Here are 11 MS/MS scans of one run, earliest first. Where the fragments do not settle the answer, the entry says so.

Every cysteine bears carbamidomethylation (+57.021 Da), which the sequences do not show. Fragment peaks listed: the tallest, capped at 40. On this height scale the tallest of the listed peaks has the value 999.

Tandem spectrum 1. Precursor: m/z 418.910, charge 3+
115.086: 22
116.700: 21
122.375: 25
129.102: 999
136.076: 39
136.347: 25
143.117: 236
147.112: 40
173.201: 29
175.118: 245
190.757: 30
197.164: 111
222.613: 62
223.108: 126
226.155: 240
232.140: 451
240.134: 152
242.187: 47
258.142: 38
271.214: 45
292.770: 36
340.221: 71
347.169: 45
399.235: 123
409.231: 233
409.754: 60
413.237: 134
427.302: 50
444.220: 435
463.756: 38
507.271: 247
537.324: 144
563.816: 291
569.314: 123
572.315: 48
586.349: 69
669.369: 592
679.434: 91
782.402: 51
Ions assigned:
m/z 669.369: y6
m/z 232.140: y2
m/z 444.220: y4
m/z 563.816: y10 2+
m/z 507.271: y9 2+
m/z 175.118: y1
m/z 226.155: int KP
m/z 240.134: int EK-H2O
m/z 413.237: precursor-NH3 3+
m/z 399.235: y7 2+
m/z 586.349: b5
m/z 222.613: y4 2+
m/z 572.315: y5
m/z 242.187: b2
m/z 347.169: y3
m/z 463.756: y8 2+
m/z 258.142: int EK
Suggested sequence: KLSEKPKPN[Deamidated]GR (99%)

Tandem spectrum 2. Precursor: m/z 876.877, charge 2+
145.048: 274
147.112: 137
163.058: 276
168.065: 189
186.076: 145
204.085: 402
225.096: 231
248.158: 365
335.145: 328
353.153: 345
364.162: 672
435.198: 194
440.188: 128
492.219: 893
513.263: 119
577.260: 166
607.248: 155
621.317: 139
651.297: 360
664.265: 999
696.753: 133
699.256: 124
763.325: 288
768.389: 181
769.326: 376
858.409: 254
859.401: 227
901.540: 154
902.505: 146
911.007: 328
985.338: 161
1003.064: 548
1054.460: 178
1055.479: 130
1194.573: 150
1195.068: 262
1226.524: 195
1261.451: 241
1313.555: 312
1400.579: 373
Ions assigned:
m/z 769.326: y14 2+
m/z 1400.579: y13
m/z 248.158: y2
m/z 353.153: b3
m/z 335.145: b3-H2O
m/z 1313.555: y12
m/z 1261.451: b12
m/z 1226.524: y11
m/z 768.389: y6
m/z 621.317: y5
m/z 147.112: y1
m/z 696.753: b13 2+
m/z 440.188: b4
m/z 699.256: b7
Suggested sequence: SQHSSGN[Deamidated]GNDFEMITK (98%)

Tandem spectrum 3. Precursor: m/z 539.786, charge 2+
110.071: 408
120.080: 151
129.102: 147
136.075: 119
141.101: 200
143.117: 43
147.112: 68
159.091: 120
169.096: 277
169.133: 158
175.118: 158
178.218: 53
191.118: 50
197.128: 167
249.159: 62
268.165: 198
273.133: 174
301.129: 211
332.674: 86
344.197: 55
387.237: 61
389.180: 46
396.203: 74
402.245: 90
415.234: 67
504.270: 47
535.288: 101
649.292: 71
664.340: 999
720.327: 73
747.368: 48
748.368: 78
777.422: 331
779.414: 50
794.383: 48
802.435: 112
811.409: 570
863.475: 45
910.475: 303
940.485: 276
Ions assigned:
m/z 664.340: y6
m/z 811.409: y7
m/z 910.475: y8
m/z 169.096: b2
m/z 141.101: a2
m/z 268.165: b3
m/z 175.118: y1
m/z 120.080: F immonium
m/z 332.674: y6 2+
m/z 415.234: b4
m/z 387.237: a4
m/z 794.383: y7-NH3
Suggested sequence: PAVFGDFLGR (70%)

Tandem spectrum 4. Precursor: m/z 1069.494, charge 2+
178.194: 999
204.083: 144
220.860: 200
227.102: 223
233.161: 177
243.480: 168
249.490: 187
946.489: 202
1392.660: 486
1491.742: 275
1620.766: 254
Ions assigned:
m/z 1392.660: y12
m/z 1491.742: y13
m/z 1620.766: y14
m/z 227.102: b2
m/z 946.489: y8
Suggested sequence: PEYQEVSTEEQREEISGK (90%)

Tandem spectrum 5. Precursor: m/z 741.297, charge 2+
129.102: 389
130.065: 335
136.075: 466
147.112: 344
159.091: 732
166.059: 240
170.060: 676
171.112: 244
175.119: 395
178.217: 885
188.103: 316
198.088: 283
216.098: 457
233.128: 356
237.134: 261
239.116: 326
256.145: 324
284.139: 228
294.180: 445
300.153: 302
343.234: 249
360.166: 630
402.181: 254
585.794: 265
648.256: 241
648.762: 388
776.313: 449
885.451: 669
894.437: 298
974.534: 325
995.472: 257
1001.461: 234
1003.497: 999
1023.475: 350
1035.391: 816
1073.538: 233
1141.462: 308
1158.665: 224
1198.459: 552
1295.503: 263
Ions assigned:
m/z 1035.391: y10
m/z 159.091: W immonium
m/z 360.166: y3
m/z 1198.459: y11
m/z 136.075: Y immonium
m/z 776.313: y7
m/z 256.145: a2
m/z 1295.503: y12
m/z 648.256: y12 2+
m/z 284.139: b2
Suggested sequence: WPYGSDGCQAHGF (90%)

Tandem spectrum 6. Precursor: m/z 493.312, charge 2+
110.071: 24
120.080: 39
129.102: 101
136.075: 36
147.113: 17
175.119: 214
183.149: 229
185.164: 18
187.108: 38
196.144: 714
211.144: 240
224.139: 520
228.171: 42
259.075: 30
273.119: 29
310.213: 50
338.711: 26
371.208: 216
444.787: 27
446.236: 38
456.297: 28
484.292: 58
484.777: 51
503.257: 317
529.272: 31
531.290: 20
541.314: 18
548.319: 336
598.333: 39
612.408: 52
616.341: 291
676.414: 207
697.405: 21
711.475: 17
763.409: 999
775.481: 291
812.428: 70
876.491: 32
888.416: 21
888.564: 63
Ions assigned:
m/z 548.319: y4
m/z 775.481: y6
m/z 211.144: b2
m/z 183.149: a2
m/z 175.119: y1
m/z 676.414: y5
m/z 888.564: y7
m/z 310.213: b3
m/z 136.075: Y immonium
m/z 444.787: y7 2+
m/z 338.711: y5 2+
m/z 531.290: y4-NH3
Suggested sequence: PLVKPYLR (99%)

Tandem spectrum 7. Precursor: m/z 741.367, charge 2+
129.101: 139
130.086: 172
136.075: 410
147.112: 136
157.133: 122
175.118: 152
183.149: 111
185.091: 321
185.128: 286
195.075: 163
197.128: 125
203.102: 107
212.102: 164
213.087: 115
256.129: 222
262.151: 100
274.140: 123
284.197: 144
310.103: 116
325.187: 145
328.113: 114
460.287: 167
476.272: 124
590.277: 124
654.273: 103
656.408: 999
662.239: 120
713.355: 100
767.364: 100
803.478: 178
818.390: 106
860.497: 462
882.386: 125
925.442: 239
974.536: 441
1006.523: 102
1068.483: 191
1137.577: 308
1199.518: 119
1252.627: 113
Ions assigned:
m/z 974.536: y8
m/z 185.091: b2-H2O
m/z 1137.577: y9
m/z 256.129: b3-H2O
m/z 130.086: y1-NH3
m/z 129.101: y1-H2O
m/z 147.112: y1
m/z 476.272: y4
m/z 274.140: b3
m/z 203.102: b2
Suggested sequence: TTAAM[Dioxidation]WALQTVEK (50%); else TTAAMW[Dioxidation]ALQTVEK (40%)
Positional isomers that this scan does not fully resolve.

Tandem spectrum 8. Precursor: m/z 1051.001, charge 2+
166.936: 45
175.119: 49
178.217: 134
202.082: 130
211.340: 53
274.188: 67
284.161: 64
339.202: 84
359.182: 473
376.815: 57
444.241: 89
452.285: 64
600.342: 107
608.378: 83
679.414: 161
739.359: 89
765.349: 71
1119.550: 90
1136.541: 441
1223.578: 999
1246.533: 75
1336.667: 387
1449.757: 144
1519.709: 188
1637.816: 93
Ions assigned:
m/z 1223.578: y10
m/z 359.182: y2-H2O
m/z 1136.541: y9
m/z 1336.667: y11
m/z 1449.757: y12
m/z 202.082: b2
m/z 1637.816: y14
m/z 739.359: y5
m/z 765.349: b7
m/z 175.119: y1
Suggested sequence: SNFDSTLISPNSVFSQW[Oxidation]R (35%)

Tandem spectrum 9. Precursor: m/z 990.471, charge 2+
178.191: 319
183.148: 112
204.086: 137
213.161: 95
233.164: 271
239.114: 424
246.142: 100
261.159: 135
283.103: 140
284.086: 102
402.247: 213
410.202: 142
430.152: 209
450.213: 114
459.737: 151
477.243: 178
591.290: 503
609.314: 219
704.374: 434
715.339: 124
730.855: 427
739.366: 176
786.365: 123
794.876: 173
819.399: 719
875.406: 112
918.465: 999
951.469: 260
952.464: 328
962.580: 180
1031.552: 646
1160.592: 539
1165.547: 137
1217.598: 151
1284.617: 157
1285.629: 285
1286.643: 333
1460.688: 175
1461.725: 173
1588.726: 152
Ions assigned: no ion series assigned
Suggested sequence: no confident match

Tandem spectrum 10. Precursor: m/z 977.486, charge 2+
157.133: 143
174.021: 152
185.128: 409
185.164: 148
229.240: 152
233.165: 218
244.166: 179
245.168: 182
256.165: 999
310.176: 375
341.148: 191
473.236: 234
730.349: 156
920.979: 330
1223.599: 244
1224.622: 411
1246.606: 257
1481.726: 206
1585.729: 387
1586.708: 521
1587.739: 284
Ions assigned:
m/z 256.165: b3
m/z 1224.622: b12
m/z 185.128: b2
m/z 1585.729: y13
m/z 310.176: y2
m/z 1223.599: y10
m/z 473.236: y3
m/z 1481.726: b14
m/z 730.349: y5
m/z 157.133: a2
Suggested sequence: LAALPENPPAIDWAYYK and a sodium ion in place of a proton (+21.982 Da), position not fixed by the fragments (40%)

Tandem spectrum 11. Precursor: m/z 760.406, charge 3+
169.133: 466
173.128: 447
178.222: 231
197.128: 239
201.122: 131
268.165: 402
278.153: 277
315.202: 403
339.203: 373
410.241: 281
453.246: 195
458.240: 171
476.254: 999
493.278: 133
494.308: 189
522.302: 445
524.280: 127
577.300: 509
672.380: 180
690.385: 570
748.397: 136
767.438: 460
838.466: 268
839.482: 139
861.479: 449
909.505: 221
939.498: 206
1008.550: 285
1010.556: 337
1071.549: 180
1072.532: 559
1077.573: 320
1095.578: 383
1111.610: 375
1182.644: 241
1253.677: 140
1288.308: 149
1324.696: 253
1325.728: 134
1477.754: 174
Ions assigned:
m/z 476.254: y4
m/z 690.385: y6
m/z 577.300: y5
m/z 861.479: b8
m/z 173.128: int SI-CO
m/z 522.302: b5
m/z 1095.578: b10
m/z 1077.573: b10-H2O
m/z 1008.550: b9
m/z 278.153: y2
m/z 494.308: a5
m/z 672.380: y6-H2O
m/z 1071.549: y10
m/z 458.240: y4-H2O
m/z 748.397: b7
m/z 201.122: int SI
Suggested sequence: GITLHPELFSID[Dehydrated]NGLLTPTMK (60%)

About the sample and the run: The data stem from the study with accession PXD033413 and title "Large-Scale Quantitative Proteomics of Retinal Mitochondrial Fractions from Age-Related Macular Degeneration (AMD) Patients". Species of origin: Homo sapiens. Sample conditions: material: retinal pigment epithelium, organelle-enriched fraction; clinical group: no AMD (Minnesota Grading System stage 1). Proteolytic enzyme: trypsin. Instrument | Orbitrap Fusion Lumos.